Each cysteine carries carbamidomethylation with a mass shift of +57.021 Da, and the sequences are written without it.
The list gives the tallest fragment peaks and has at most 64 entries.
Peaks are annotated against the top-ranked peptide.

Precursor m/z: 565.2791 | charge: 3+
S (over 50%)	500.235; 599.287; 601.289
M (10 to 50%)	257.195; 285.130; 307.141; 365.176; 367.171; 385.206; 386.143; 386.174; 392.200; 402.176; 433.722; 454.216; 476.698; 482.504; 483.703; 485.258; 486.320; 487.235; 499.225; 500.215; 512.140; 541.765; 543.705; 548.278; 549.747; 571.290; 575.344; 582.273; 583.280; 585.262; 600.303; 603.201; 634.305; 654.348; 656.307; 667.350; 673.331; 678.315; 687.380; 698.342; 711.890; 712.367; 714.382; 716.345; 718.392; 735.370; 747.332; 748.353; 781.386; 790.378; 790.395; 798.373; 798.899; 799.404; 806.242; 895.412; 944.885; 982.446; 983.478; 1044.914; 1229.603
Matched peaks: 500.235 = y4, 601.289 = y5, 748.353 = y6, 895.412 = y7, 982.446 = y8, 548.278 = y9^2, 790.395 = y13^2, 500.215 = b4, 599.287 = b5, 712.367 = b6, 799.404 = b7, 583.280 = y5-H2O, 582.273 = b5-NH3, 781.386 = b7-H2O, 571.290 = a5
Ranking:
* NTFHVISFFTSEHK [90%]
Mods: none
Molecular formula: C79H112N20O22
Calculated monoisotopic mass: 1692.8260 Da
Mass error: -6.2 ppm
Backbone bonds with an ion: 8 of 13
Neutral mass: 1692.815 Da
Order not fixed by the main ion series: T2-H4, S11-K14

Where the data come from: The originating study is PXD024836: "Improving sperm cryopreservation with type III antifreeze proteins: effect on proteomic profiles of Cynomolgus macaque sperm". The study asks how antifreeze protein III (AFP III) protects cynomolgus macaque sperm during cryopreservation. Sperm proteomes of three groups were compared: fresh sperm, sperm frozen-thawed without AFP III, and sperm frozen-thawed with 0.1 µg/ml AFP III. Conditions of this sample: organism: Macaca fascicularis; material: sperm. The proteins underwent trypsin digestion. Source instrument: timsTOF Pro.